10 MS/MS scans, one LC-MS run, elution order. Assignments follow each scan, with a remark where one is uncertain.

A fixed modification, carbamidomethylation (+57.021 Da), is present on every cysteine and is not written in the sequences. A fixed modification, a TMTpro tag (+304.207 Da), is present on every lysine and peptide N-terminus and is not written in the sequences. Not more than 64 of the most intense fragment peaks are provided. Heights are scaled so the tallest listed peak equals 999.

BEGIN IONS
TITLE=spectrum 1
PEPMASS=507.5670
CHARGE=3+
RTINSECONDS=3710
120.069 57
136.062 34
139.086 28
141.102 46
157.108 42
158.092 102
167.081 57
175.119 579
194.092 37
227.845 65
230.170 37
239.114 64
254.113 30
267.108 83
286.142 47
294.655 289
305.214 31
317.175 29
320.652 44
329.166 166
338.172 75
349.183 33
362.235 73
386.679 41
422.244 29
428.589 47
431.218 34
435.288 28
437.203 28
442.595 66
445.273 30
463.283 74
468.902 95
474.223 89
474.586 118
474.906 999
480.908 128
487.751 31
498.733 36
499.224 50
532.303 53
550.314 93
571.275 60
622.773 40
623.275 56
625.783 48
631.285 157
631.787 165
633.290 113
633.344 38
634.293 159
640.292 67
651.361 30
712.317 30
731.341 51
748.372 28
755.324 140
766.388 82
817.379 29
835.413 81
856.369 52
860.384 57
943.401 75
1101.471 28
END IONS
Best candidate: GTSTDS[Phospho]PCRR
ID confidence: almost certain, 99%
Mods: phosphorylation on S6; Intensity explained: 53%; Species: Homo sapiens
Ion assignments: 474.906 is p-98^3+, 175.119 is y1, 294.655 is y4^2+, 329.166 is y5-98^2+, 158.092 is y1-17, 550.314 is b3, 474.223 is y3-17, 766.388 is b5, 835.413 is b6-98, 463.283 is b2, 362.235 is b1, 571.275 is y4-17, 532.303 is b3-18, 286.142 is y4-17^2+, 157.108 is y1-18, 386.679 is y6-98^2+, 305.214 is tag ion, 445.273 is b2-18, 651.361 is b4, 748.372 is b5-18, 435.288 is a2, 437.203 is y7-98^2+

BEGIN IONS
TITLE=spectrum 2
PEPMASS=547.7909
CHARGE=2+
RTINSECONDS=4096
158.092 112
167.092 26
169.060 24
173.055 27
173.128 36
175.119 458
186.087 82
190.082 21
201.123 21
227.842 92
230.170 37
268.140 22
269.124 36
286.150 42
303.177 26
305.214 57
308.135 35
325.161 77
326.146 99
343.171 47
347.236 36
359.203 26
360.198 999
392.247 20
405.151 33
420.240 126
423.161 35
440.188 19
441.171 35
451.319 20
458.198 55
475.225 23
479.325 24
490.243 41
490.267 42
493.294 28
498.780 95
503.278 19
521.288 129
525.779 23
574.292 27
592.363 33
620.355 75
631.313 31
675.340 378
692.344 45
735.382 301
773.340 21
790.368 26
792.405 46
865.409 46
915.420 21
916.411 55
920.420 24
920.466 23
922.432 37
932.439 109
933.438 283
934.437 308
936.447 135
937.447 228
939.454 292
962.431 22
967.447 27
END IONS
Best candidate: DTVDGQR
ID confidence: almost certain, 99%
Mods: only the fixed ones; Intensity explained: 55%; Species: Homo sapiens
Ion assignments: 360.198 is y3, 175.119 is y1, 675.340 is y6, 735.382 is b4, 521.288 is b2, 420.240 is b1, 158.092 is y1-17, 186.087 is int. GQ, 620.355 is b3, 305.214 is tag ion, 458.198 is y4-17, 343.171 is y3-17, 792.405 is b5, 286.150 is y2-17, 173.128 is int. TV-28, 592.363 is a3, 493.294 is a2, 574.292 is y5, 173.055 is int. DG, 303.177 is y2, 475.225 is y4, 920.466 is b6, 201.123 is int. TV, 392.247 is a1, 503.278 is b2-18

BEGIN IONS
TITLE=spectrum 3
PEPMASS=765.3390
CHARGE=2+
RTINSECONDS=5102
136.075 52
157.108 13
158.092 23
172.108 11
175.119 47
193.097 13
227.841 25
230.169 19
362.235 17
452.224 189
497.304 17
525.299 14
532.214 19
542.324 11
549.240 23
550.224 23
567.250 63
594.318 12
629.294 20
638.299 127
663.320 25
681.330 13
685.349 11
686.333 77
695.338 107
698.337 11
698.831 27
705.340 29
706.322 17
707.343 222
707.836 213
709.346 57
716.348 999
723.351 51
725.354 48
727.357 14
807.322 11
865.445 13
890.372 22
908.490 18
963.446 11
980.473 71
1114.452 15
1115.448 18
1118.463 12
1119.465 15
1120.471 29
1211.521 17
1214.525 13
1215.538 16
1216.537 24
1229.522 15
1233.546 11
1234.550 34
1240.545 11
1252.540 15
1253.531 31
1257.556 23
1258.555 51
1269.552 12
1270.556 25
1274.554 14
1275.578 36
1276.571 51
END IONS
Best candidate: GYS[Phospho]DRDGYGR
ID confidence: almost certain, 99%
Mods: phosphorylation on S3; Intensity explained: 53%; Species: Homo sapiens
Ion assignments: 716.348 is p-98^2+, 452.224 is y4, 980.473 is b6-98, 567.250 is y5, 709.346 is b4-98, 136.075 is Y immonium, 723.351 is y6, 175.119 is y1, 705.340 is y6-18, 550.224 is y5-17, 158.092 is y1-17, 549.240 is y5-18, 629.294 is b9-98^2+, 497.304 is a2, 706.322 is y6-17, 362.235 is b1, 525.299 is b2, 157.108 is y1-18, 865.445 is b5-98, 594.318 is b3-98, 807.322 is b4

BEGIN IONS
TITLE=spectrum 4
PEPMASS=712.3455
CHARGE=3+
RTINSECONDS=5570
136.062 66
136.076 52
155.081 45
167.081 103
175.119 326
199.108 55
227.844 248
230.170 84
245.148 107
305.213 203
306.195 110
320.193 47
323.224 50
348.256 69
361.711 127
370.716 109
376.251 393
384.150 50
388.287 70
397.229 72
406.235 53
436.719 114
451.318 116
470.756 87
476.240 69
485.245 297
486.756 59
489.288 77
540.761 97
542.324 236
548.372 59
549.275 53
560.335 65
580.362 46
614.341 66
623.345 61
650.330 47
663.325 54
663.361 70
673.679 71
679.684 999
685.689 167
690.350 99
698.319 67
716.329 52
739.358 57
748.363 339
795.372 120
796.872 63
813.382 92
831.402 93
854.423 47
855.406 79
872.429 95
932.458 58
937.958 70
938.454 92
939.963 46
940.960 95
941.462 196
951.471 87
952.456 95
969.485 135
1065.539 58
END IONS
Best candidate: APS[Phospho]PTAEQPPGGGDSARR
ID confidence: highly likely, 85%
Alternatives: APSPT[Phospho]AEQPPGGGDSARR, less likely, 5%
Positional isomers that this scan does not fully resolve.
Mods: phosphorylation on S3; Intensity explained: 56%; Species: Homo sapiens
Ion assignments (top candidate): 679.684 is p-98^3+, 376.251 is b1, 748.363 is y15^2+, 175.119 is y1, 485.245 is y10^2+, 542.324 is b3-98, 305.213 is tag ion, 969.485 is y10, 436.719 is y9^2+, 245.148 is y4^2+, 540.761 is y11-17^2+, 872.429 is y9, 952.456 is y10-17, 831.402 is y17-98^2+, 951.471 is y10-18, 855.406 is y9-17, 489.288 is y4, 476.240 is y10-18^2+, 348.256 is a1, 739.358 is y15-18^2+, 199.108 is int. PT, 549.275 is y11^2+, 384.150 is int. PGGGD, 854.423 is y9-18, 155.081 is int. PG

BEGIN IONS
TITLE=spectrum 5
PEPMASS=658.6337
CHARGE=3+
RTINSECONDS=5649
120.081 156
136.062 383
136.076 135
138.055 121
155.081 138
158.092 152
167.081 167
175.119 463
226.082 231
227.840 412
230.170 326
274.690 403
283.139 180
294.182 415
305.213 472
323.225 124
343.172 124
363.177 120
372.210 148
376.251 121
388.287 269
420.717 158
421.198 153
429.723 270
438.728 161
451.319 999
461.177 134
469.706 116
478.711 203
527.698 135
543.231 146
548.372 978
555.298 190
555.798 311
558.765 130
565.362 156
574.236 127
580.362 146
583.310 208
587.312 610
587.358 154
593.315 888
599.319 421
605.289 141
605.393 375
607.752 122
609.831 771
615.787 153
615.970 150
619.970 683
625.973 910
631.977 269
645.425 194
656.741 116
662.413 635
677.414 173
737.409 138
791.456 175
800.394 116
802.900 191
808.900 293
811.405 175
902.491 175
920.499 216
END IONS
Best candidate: RGS[Phospho]SS[Phospho]DEEGGPK
ID confidence: about even, 60%
Alternatives: RGS[Phospho]S[Phospho]SDEEGGPK, about even, 40%
Positional isomers that this scan does not fully resolve.
Species: Homo sapiens
Ion assignments (top candidate): 451.319 is y1, 548.372 is y2, 625.973 is p-98^3+, 662.413 is y4, 305.213 is tag ion, 294.182 is b3-98^2+, 274.690 is y2^2+, 605.393 is y3, 920.499 is y6, 478.711 is b6-98^2+, 902.491 is y6-18, 791.456 is y5, 587.358 is b3-98, 421.198 is b5-98^2+, 543.231 is b7-98^2+, 527.698 is b6^2+, 461.177 is b5-18^2+, 343.172 is b3^2+, 607.752 is b8-98^2+, 656.741 is b8^2+

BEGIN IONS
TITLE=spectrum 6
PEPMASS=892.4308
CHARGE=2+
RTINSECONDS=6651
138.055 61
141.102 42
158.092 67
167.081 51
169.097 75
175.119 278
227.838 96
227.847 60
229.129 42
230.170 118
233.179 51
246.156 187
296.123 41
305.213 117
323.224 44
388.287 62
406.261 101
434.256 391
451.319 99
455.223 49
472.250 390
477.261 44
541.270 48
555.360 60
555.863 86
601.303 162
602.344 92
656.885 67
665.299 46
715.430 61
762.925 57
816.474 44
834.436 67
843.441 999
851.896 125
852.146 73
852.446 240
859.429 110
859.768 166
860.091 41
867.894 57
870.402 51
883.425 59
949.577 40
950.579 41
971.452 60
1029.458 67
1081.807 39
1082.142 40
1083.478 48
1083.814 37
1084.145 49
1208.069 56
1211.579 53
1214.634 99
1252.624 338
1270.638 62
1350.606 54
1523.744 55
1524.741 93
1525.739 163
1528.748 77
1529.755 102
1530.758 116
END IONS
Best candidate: EPAITSQNS[Phospho]PEAR
ID confidence: highly likely, 95%
Mods: phosphorylation on S9; Intensity explained: 53%; Species: Homo sapiens
Ion assignments: 843.441 is p-98^2+, 434.256 is b1, 472.250 is y4, 1252.624 is y12-98, 175.119 is y1, 246.156 is y2, 305.213 is tag ion, 406.261 is a1, 1214.634 is b9-98, 602.344 is b3, 169.097 is int. PA, 158.092 is y1-17, 715.430 is b4, 971.452 is y9-98, 883.425 is p-18^2+, 1350.606 is y12, 870.402 is y8-98, 455.223 is y4-17, 541.270 is y5-98, 816.474 is b5, 229.129 is y2-17, 141.102 is int. PA-28

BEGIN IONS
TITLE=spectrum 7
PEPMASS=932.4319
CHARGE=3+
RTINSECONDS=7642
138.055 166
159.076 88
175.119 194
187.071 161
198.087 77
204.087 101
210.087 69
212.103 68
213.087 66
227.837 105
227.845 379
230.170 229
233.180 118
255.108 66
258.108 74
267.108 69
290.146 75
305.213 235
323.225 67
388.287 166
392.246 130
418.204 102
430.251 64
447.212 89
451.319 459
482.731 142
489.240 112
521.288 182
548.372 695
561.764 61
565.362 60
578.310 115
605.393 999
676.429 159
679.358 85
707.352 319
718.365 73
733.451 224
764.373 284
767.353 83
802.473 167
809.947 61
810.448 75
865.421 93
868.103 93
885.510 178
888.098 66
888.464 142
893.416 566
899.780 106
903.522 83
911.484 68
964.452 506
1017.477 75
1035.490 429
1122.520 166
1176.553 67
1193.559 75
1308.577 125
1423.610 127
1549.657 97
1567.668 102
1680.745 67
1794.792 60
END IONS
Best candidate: SEGEGEAASADDGSLNTS[Phospho]GAGPK
ID confidence: highly likely, 95%
Mods: phosphorylation on S18; Intensity explained: 66%; Species: Homo sapiens
Ion assignments: 605.393 is y3, 548.372 is y2, 893.416 is b6, 964.452 is b7, 451.319 is y1, 1035.490 is b8, 707.352 is b4, 764.373 is b5, 305.213 is tag ion, 733.451 is y5, 521.288 is b2, 802.473 is y6-98, 1122.520 is b9, 187.071 is int. EG, 676.429 is y4, 392.246 is b1, 1423.610 is b12, 1308.577 is b11, 578.310 is b3, 899.780 is p-98^3+, 1567.668 is b14, 1549.657 is b14-18, 865.421 is a6, 159.076 is int. AS, 679.358 is a4, 903.522 is y7-98, 1017.477 is b8-18, 1193.559 is b10, 258.108 is int. GEA, 1680.745 is b15, 1794.792 is b16

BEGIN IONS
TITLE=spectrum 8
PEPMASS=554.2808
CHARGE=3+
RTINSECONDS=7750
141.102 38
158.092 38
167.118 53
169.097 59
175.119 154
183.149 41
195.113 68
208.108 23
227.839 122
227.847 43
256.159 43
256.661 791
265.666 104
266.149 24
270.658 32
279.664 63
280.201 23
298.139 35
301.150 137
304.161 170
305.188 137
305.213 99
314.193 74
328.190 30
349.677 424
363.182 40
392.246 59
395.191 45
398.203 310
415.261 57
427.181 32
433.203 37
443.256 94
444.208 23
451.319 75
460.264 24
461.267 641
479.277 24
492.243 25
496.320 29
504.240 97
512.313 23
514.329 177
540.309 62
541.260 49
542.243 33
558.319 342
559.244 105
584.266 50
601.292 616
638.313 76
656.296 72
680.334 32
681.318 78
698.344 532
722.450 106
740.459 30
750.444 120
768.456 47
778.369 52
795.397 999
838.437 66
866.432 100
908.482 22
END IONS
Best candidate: SS[Phospho]PPLPPPAEER
ID confidence: almost certain, 98%
Mods: phosphorylation on S2; Intensity explained: 69%; Species: Homo sapiens
Ion assignments: 795.397 is y7, 461.267 is b2-98, 601.292 is y5, 698.344 is y6, 349.677 is y6^2+, 558.319 is b3-98, 398.203 is y7^2+, 304.161 is y2, 175.119 is y1, 301.150 is y5^2+, 559.244 is b2, 866.432 is b5, 305.213 is tag ion, 504.240 is y4, 681.318 is y6-17, 656.296 is b3, 195.113 is int. PP, 838.437 is a5, 392.246 is b1, 169.097 is int. PA, 167.118 is int. PP-28, 778.369 is y7-17, 584.266 is y5-17, 768.456 is b5-98, 395.191 is int. PPAE, 141.102 is int. PA-28, 158.092 is y1-17, 433.203 is y3, 298.139 is int. PAE, 680.334 is y6-18, 427.181 is int. PAEE, 492.243 is int. PPPAE, 266.149 is int. PPA, 908.482 is y8

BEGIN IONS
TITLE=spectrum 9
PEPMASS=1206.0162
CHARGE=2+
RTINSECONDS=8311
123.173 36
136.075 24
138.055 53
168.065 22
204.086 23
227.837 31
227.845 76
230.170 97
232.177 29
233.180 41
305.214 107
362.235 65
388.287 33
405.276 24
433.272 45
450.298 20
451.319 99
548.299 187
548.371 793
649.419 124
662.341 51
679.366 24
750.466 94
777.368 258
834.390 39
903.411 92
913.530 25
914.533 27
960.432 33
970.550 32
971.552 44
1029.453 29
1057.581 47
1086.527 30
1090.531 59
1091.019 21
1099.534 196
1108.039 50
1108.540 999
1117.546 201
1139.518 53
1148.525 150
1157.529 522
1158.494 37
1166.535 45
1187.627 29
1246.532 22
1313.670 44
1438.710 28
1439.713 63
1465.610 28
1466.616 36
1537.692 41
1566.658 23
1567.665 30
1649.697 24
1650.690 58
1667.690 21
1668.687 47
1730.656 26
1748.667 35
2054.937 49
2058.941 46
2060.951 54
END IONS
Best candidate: GADNDGS[Phospho]GS[Phospho]ESGYTTPK
ID confidence: highly likely, 95%
Mods: phosphorylation on S7 and phosphorylation on S9; Intensity explained: 37%; Species: Homo sapiens
Ion assignments: 548.371 is y2, 777.368 is b5, 548.299 is b3, 649.419 is y3, 305.214 is tag ion, 451.319 is y1, 750.466 is y4, 903.411 is b7-98, 362.235 is b1, 662.341 is b4, 1057.581 is y7, 433.272 is b2, 834.390 is b6, 960.432 is b8-98, 970.550 is y6, 914.533 is y5 iso1, 913.530 is y5, 405.276 is a2, 136.075 is Y immonium

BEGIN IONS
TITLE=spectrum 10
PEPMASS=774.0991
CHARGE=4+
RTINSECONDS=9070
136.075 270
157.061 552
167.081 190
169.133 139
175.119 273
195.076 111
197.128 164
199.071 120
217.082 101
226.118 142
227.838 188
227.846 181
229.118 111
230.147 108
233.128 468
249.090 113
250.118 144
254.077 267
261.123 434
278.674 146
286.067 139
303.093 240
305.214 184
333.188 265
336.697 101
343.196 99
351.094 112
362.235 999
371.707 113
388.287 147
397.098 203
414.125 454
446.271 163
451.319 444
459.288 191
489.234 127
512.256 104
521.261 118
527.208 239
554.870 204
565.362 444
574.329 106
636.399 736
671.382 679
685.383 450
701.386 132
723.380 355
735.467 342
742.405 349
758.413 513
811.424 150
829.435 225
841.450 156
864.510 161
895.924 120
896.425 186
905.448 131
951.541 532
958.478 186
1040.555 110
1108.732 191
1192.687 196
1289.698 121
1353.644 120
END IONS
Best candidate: GPPEGSET[Phospho]M[Oxidation]PYIDESPTM[Oxidation]SPQLSAR
ID confidence: about even, 60%
Alternatives: GPPEGSETM[Oxidation]PYIDES[Phospho]PTM[Oxidation]SPQLSAR, less likely, 30%
Positional isomers that this scan does not fully resolve.
Species: Homo sapiens
Ion assignments (top candidate): 362.235 is b1, 671.382 is y6, 758.413 is y7, 685.383 is b4, 742.405 is b5, 175.119 is y1, 136.075 is Y immonium, 333.188 is y3, 829.435 is b6, 459.288 is b2, 958.478 is b7, 305.214 is tag ion, 446.271 is y4, 841.450 is y8-64, 811.424 is b6-18, 905.448 is y8, 489.234 is int. PYID, 574.329 is y5

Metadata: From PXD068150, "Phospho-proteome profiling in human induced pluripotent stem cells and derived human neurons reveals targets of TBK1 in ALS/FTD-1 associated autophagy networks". The sample originates from Homo sapiens. Recorded for this sample: method: TMTpro 18-plex, Orbitrap HCD MS2. Cleaved with trypsin. Dissociation method: HCD.